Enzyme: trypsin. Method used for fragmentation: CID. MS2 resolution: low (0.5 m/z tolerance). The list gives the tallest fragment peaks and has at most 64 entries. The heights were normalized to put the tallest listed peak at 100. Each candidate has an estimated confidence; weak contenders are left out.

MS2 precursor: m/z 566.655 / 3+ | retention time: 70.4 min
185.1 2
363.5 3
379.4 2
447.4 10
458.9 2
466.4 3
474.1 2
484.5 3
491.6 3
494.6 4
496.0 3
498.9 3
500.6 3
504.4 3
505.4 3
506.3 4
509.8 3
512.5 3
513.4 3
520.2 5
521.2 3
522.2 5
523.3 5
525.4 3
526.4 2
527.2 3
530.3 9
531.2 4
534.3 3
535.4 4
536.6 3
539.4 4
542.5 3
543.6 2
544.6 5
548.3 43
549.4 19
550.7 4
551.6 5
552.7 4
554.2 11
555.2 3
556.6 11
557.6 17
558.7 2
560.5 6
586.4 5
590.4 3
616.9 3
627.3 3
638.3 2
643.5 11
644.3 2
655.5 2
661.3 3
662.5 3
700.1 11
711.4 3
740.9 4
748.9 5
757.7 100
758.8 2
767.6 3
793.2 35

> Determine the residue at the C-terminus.
It is arginine (R).

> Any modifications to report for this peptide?
No reportable modification.

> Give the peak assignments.
b2+ at 185.1 | y4+ at 447.4 | b5+ at 527.2 | y12++ at 643.5 | y13++ at 700.1 | b7+ at 711.4 | y14++ at 757.7 | y15++ at 793.2

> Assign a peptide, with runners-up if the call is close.
IADINALADKLISQGR
Match confidence: secure